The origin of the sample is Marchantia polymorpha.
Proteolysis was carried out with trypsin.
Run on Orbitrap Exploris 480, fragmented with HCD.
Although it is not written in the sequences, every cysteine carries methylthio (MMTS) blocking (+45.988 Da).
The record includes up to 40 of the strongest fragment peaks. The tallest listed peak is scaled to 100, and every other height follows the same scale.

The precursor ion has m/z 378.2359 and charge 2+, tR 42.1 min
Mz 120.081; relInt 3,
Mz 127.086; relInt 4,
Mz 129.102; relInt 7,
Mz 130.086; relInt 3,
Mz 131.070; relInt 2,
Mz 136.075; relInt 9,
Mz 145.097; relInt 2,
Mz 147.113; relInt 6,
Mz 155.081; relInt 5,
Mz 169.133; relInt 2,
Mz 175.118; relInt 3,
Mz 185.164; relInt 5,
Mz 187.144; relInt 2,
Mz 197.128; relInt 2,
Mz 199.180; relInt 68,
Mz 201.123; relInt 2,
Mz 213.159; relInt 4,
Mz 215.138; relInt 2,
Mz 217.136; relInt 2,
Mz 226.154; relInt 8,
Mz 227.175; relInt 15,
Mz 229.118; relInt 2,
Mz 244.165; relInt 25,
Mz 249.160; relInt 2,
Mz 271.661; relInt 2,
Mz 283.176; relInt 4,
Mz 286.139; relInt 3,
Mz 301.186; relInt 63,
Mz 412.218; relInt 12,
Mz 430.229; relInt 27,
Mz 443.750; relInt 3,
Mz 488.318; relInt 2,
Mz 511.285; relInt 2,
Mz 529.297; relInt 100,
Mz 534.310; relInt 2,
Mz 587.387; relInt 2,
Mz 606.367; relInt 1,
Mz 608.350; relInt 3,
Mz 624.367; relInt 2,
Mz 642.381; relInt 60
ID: LLVEGPK
ID confidence: firm
Chemical formula: C35H62N8O10
Theoretical neutral mass: 754.4589 Da
Intensity explained: 90%
Precursor neutral mass: 754.457 Da
Interpreted peaks:
* 147.113 = y1
* 244.165 = y2
* 301.186 = y3
* 430.229 = y4
* 529.297 = y5
* 642.381 = y6
* 227.175 = b2
* 129.102 = y1-H2O
* 130.086 = y1-NH3
* 226.154 = y2-H2O
* 283.176 = y3-H2O
* 412.218 = y4-H2O
* 511.285 = y5-H2O
* 624.367 = y6-H2O
* 199.180 = a2
* 127.086 = int GP-CO
* 155.081 = int GP
* 185.164 = int LV-CO
* 201.123 = int VE-CO
* 213.159 = int LV
* 229.118 = int VE
* 286.139 = int VEG